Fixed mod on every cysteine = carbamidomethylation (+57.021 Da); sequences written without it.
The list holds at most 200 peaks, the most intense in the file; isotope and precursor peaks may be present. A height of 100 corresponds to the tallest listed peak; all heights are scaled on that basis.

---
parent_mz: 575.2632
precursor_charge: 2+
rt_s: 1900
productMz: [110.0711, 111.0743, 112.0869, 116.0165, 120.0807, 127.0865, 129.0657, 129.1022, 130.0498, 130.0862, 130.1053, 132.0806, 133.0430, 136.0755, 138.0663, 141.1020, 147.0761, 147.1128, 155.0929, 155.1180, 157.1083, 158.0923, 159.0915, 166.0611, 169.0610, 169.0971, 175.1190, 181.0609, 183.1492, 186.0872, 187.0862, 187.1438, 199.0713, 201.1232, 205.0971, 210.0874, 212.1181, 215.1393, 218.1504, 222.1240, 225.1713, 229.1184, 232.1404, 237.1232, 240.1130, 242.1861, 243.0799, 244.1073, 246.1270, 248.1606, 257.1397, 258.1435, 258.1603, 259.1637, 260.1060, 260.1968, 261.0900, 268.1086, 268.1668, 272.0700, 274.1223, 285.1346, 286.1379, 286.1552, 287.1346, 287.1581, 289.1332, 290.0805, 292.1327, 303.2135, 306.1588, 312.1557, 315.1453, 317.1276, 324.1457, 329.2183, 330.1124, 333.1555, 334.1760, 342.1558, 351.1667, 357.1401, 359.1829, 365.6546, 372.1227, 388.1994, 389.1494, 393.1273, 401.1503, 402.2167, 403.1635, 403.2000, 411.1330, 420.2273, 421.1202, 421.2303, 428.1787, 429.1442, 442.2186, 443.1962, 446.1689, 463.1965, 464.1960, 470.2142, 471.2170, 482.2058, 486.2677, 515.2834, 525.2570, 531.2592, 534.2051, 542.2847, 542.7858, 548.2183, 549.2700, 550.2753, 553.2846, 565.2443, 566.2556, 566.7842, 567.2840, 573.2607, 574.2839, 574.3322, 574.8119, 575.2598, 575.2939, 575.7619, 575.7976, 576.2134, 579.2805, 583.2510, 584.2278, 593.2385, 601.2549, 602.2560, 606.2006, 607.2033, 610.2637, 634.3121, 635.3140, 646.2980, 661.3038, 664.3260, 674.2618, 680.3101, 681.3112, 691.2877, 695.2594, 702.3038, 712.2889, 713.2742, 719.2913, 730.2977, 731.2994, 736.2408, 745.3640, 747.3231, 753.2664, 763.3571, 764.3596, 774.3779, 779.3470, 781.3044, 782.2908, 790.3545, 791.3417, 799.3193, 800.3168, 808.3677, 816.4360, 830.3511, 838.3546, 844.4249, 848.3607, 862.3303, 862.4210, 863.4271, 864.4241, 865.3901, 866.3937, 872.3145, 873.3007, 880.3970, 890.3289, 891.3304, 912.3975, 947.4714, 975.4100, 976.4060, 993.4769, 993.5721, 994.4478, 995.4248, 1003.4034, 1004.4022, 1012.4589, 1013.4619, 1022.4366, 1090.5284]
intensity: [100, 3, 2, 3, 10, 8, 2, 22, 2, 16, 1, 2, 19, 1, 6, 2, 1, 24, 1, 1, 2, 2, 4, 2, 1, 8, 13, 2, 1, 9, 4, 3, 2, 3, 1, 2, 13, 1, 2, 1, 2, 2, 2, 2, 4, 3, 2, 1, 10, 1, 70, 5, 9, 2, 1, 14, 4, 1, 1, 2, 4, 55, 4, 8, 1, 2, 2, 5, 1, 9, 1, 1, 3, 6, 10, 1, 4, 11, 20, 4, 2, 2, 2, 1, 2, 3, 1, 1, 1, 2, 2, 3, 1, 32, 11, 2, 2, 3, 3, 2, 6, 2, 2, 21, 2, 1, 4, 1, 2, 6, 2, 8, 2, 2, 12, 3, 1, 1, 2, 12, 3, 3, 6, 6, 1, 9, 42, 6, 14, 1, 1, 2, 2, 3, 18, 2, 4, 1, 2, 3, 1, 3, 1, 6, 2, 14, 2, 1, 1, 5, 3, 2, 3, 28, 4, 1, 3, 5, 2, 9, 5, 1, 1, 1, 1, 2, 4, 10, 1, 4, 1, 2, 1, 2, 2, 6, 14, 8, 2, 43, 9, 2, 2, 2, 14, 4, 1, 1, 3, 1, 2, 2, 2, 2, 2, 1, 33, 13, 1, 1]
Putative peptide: HFGQMECLK
Assignment confidence: very high
Mods: only the fixed ones
Calculated mass: 1148.5107 Da
Mass error: +1.0 ppm
Bonds covered: 8 of 8
Explained peaks: 147.1128: y1+; 260.1968: y2+; 420.2273: y3+; 549.2700: y4+; 680.3101: y5+; 808.3677: y6+; 865.3901: y7+; 1012.4589: y8+; 285.1346: b2+; 342.1558: b3+; 470.2142: b4+; 601.2549: b5+; 730.2977: b6+; 365.6546: b6++; 890.3289: b7+; 1003.4034: b8+; 129.1022: y1-H2O+; 130.0862: y1-NH3+; 242.1861: y2-H2O+; 402.2167: y3-H2O+; 403.2000: y3-NH3+; 531.2592: y4-H2O+; 790.3545: y6-H2O+; 791.3417: y6-NH3+; 848.3607: y7-NH3+; 994.4478: y8-H2O+; 995.4248: y8-NH3+; 324.1457: b3-H2O+; 584.2278: b5-NH3+; 712.2889: b6-H2O+; 713.2742: b6-NH3+; 357.1401: b6-NH3++; 872.3145: b7-H2O+; 873.3007: b7-NH3+; 257.1397: a2+; 442.2186: a4+; 573.2607: a5+; 702.3038: a6+; 862.3303: a7+; 566.2556: parent-H2O++; 575.2598: parent++; 158.0923: internal GQ-CO; 186.0872: internal GQ; 205.0971: internal FG; 243.0799: internal ME-H2O; 246.1270: internal CL-CO; 260.1060: internal QM; 261.0900: internal ME; 272.0700: internal EC-H2O; 274.1223: internal CL; 290.0805: internal EC; 317.1276: internal GQM; 333.1555: internal FGQ; 389.1494: internal QME; 403.1635: internal ECL; 421.1202: internal MEC; 446.1689: internal GQME; 464.1960: internal FGQM; 534.2051: internal MECL; 110.0711: imm H; 120.0807: imm F; 133.0430: imm C(cam); 111.0743: imm H isotope; 130.1053: y1-H2O+ isotope; 258.1435: a2+ isotope; 286.1379: b2+ isotope; 421.2303: y3+ isotope; 471.2170: b4+ isotope; 550.2753: y4+ isotope; 575.7619: parent++ isotope; 602.2560: b5+ isotope; 681.3112: y5+ isotope; 731.2994: b6+ isotope; 866.3937: y7+ isotope; 891.3304: b7+ isotope; 1004.4022: b8+ isotope; 1013.4619: y8+ isotope

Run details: The sample derives from Homo sapiens. Recorded for this sample: clinical group: histologically normal; time: adult; material: B cells; extract: basic reversed-phase peptide fractionation; method: basic reversed-phase fractionation, LTQ Orbitrap Elite; fraction: 07. Fragmentation was carried out by HCD.